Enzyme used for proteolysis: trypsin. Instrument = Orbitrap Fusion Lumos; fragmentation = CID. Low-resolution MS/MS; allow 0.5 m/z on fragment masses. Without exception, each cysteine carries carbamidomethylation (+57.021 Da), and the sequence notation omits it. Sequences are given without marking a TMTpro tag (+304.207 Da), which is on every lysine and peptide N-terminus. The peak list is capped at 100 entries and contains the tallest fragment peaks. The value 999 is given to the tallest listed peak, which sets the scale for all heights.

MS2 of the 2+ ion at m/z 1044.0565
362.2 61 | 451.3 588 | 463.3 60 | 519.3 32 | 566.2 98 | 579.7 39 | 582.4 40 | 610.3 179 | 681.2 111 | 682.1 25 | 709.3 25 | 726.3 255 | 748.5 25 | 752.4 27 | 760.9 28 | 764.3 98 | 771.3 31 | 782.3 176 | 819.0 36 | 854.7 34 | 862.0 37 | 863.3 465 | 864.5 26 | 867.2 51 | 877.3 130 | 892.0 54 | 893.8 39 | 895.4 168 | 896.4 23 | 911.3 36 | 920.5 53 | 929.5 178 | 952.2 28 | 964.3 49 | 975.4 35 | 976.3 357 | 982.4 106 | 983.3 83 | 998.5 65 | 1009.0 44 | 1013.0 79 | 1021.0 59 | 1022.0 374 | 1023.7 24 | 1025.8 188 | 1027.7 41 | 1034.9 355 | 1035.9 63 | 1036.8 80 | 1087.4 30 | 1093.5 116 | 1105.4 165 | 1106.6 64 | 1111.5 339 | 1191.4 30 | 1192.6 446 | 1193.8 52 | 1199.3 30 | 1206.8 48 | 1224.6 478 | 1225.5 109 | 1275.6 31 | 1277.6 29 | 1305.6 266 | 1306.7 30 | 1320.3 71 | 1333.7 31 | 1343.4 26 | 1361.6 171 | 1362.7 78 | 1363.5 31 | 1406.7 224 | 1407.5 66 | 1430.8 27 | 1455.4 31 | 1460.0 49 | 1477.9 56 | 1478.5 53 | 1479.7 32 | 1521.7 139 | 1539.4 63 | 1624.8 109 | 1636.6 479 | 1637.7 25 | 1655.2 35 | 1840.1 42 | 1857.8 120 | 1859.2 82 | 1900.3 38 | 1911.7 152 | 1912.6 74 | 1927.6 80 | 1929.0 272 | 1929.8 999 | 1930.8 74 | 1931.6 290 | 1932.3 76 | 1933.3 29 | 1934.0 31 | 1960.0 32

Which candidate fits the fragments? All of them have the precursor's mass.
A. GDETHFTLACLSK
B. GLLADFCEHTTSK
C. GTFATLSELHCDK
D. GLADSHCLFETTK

C, which is GTFATLSELHCDK. Count of matched b and y ions: 5 for A, 6 for B, 24 for C and 11 for D.

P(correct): 99%
Peak annotations:
b1: 362.2
y1: 451.3
b2: 463.3
y2: 566.2
a3: 582.4
b3: 610.3
b4: 681.2
b4 isotope: 682.1
y3-NH3: 709.3
y3: 726.3
b5-H2O: 764.3
b5: 782.3
y4: 863.3
y4 isotope: 864.5
b6-H2O: 877.3
b6: 895.4
b6 isotope: 896.4
y5: 976.3
b7: 982.4
b7 isotope: 983.3
prec-H2O^2+: 1034.9
y6-H2O: 1087.4
b8-H2O: 1093.5
y6: 1105.4
y6 isotope: 1106.6
b8: 1111.5
y7: 1192.6
y7 isotope: 1193.8
b9: 1224.6
b9 isotope: 1225.5
y8: 1305.6
y8 isotope: 1306.7
a10: 1333.7
b10: 1361.6
b10 isotope: 1362.7
y9: 1406.7
b11: 1521.7
y11: 1624.8
b12: 1636.6
b12 isotope: 1637.7